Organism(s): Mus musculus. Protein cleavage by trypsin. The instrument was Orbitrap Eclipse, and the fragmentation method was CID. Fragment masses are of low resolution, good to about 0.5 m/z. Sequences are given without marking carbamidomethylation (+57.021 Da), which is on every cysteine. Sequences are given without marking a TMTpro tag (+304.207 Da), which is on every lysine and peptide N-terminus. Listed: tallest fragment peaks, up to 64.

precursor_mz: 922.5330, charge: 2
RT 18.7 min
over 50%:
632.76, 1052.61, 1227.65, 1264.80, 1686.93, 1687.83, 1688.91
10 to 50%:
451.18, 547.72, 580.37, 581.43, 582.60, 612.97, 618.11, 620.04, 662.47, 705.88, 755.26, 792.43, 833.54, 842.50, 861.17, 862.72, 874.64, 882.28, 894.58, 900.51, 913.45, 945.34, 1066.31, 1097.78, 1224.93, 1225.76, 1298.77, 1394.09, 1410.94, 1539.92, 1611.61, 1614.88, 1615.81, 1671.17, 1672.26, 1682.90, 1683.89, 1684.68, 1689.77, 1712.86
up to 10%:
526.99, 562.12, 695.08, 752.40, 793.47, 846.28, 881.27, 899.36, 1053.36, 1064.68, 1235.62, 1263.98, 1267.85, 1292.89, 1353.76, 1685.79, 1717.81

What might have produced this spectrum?
EGEKPDEK
Match confidence: 0.99

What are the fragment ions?
451.18 = y(1) +K, 580.37 = y(2) +E, 792.43 = y(4) +PD, 1224.93 = y(5) +K, 612.97 = y(5)++, 1353.76 = y(6) +E, 1410.94 = y(7) +G, 705.88 = y(7)++, 1052.61 = b(4), 526.99 = b(4)++, 1264.80 = b(6) +PD, 913.45 = precursor-H2O++, 581.43 = y(2) 13C, 793.47 = y(4) 13C, 1225.76 = y(5) 13C